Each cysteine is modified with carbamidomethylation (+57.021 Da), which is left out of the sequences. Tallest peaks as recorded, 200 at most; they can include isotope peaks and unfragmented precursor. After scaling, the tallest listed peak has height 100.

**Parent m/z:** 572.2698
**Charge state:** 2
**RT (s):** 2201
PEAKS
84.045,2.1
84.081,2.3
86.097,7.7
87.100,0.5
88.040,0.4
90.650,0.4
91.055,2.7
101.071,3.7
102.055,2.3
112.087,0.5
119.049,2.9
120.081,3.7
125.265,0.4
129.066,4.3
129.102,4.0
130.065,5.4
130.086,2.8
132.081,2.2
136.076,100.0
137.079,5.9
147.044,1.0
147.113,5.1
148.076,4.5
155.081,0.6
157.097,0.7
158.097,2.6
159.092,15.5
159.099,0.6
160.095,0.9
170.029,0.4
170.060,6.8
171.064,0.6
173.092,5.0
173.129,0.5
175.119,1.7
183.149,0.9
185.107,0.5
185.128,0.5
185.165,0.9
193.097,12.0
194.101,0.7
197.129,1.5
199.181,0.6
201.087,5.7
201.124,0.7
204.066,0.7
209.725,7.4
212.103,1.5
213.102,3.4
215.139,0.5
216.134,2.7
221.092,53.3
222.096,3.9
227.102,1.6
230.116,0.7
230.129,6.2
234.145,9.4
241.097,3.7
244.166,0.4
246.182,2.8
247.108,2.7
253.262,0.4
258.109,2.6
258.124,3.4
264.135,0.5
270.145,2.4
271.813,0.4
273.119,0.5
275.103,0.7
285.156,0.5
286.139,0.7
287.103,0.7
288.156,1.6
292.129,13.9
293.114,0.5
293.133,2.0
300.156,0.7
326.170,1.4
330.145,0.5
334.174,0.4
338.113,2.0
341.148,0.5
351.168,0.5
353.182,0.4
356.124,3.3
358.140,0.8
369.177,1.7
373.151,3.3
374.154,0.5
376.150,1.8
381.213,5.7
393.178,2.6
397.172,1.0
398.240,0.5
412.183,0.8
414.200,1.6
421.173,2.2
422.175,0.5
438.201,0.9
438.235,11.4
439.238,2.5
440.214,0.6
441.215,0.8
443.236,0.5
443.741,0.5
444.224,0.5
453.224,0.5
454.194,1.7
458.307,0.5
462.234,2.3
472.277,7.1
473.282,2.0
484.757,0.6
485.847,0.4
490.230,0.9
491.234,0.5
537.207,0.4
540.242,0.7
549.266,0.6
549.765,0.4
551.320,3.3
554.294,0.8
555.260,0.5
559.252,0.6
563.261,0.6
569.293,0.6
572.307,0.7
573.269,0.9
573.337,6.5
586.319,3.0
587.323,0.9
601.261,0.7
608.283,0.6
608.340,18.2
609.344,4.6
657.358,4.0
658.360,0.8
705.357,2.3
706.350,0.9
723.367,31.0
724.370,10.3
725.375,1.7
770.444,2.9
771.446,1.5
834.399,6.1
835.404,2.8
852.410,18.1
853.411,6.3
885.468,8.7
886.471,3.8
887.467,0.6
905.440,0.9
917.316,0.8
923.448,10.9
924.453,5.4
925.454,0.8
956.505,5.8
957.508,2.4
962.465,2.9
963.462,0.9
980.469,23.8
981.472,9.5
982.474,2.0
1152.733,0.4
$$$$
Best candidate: YGAEN(+0.98)GLGFSK (99%)
Modifications: deamidation on N5
Calculated mass: 1142.5244 Da
Mass error: +0.6 ppm
Share of listed intensity explained: 70%
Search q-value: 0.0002
From protein: Photosystem II reaction center Psb28 protein (psb28, Q55356)
Neutral mass: 1142.525 Da
Interpreted peaks:
ion	m/z
imm(E-H2O)	84.045
imm(K-NH3)	84.081
imm(L/I)	86.097
imm(L/I) iso1	87.100
int(GA-CO)	101.071
imm(E)	102.055
imm(F)	120.081
int(GA)	129.066
y1-H2O	129.102
y1-NH3	130.086
imm(Y)	136.076
imm(Y) iso1	137.079
y1	147.113
int(AE-CO)	173.092
a2	193.097
a2 iso1	194.101
int(AE)	201.087
y2-H2O	216.134
b2	221.092
b2 iso1	222.096
y2	234.145
int(GAE)	258.109
a3	264.135
int(N(+0.98)GL)	286.139
b3	292.129
b3 iso1	293.133
y7-H2O^2	353.182
y3	381.213
a4	393.178
b4	421.173
b4 iso1	422.175
y4	438.235
y4 iso1	439.238
y9-H2O^2	453.224
y5	551.320
precursor-H2O^2	563.261
y6	608.340
y6 iso1	609.344
y7-H2O	705.357
y7	723.367
y7 iso1	724.370
y7 iso2	725.375
y8-H2O	834.399
y8-H2O iso1	835.404
y8	852.410
y8 iso1	853.411
y9-H2O	905.440
y9	923.448
y9 iso1	924.453
y9 iso2	925.454
y10-H2O	962.465
y10-H2O iso1	963.462
y10	980.469
y10 iso1	981.472
y10 iso2	982.474

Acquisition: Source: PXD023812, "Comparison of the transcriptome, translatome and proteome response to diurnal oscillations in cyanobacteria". Sample species: Synechocystis sp. PCC 6803 substr. GT-I. Experimental condition: strain: PCC 6803 substrain GT-I; material: cells; medium: BG-11; setting: turbidostat photobioreactor, artificial day-night light regime, 7% CO2. The enzyme used for digestion was trypsin. The mass spectrometer used was Q Exactive HF, with HCD as the fragmentation method.